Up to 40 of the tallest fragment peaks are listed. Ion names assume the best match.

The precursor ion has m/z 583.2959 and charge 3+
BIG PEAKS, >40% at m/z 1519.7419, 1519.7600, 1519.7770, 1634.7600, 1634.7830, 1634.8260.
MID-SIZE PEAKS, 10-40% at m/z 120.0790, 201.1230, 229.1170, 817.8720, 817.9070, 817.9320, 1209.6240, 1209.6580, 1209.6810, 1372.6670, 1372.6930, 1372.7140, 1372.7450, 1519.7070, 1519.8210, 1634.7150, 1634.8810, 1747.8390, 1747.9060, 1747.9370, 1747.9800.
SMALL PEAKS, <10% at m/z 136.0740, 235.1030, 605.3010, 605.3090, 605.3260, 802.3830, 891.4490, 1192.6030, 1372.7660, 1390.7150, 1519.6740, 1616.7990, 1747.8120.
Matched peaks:
mz,ion
1209.6240,y10
605.3090,y10++
1372.6930,y11
1519.7600,y12
1634.7830,y13
817.9070,y13++
229.1170,b2
891.4490,y7-NH3
1192.6030,y10-NH3
1616.7990,y13-H2O
201.1230,a2
120.0790,F immonium
136.0740,Y immonium
ID: IDFYTSITRARFEE
Reliability: fairly confident
Alternative assignments: none in contention
Molecular formula: C79H118N20O25
Calculated mass: 1746.8577 Da
Precursor error: +4.7 ppm
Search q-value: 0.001

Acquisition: Organism: Homo sapiens. Sample details: run type: fraction series; strain: IHW09075; material: HLA-homozygous B lymphoblastoid cells; medium: RPMI with 15% fetal bovine serum and sodium pyruvate; extract: HLA-DQ-bound peptides (SPVL3 antibody affinity eluate); fraction: RP-HPLC fraction 23. Data were acquired on peptides that had not been treated with a protease. Instrument | TripleTOF 5600.